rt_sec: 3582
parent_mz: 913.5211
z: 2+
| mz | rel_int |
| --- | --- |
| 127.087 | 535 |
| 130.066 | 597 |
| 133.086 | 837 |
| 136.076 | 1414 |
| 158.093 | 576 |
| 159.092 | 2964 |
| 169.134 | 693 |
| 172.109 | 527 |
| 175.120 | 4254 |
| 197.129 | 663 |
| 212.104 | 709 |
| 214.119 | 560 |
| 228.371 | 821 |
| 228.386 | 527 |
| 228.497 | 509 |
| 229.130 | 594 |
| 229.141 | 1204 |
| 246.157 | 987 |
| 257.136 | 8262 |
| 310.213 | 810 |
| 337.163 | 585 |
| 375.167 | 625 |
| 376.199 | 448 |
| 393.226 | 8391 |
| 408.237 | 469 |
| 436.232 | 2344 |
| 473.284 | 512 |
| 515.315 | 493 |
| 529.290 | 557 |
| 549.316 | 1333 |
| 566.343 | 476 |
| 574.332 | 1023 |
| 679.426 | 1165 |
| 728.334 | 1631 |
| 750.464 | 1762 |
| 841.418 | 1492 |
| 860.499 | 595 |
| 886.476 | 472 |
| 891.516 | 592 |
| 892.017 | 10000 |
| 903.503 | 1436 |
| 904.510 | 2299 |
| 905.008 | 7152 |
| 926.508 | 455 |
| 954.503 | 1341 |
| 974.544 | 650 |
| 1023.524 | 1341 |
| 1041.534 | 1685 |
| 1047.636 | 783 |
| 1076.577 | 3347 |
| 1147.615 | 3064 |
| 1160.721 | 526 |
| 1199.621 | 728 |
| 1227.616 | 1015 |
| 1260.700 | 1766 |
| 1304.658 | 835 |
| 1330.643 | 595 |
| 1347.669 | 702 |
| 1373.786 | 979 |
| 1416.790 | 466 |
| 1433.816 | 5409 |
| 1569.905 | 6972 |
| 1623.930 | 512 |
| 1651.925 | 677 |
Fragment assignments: 175.12 [y1]; 246.16 [y2]; 393.23 [y3]; 1076.58 [y10]; 1147.62 [y11]; 1260.70 [y12]; 1373.79 [y13]; 1569.91 [y15]; 257.14 [b2]; 566.34 [b5]; 679.43 [b6]; 750.46 [b7]; 1047.64 [b10]; 1160.72 [b11]; 1433.82 [b14]; 1651.93 [b16]; 158.09 [y1-NH3]; 229.13 [y2-NH3]; 376.20 [y3-NH3]; 337.16 [b3-NH3]; 436.23 [b4-NH3]; 549.32 [b5-NH3]; 515.32 [b10-H2O++]; 1416.79 [b14-NH3]; 229.14 [a2]; 1623.93 [a16]; 904.51 [p-H2O++]; 905.01 [p-NH3++]; 169.13 [internal-PV-CO]; 197.13 [internal-PV]; 310.21 [internal-PVL]
Candidates, best first: {"[+43.0058]-GRPVLIAPSILSADFAR": "moderate, 80%"}
Precursor neutral mass: 1825.028 Da

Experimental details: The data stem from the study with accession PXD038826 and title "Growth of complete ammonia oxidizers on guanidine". Species sampled: Candidatus Nitrospira inopinata. Proteomics of the comammox bacterium Nitrospira inopinata grown on guanidine or ammonium as sole substrate. The design compares protein expression between the two substrate treatments, with replicate cultures. Proteins were digested with trypsin. The fragmentation method was HCD, and the measurements were made on Q Exactive HF.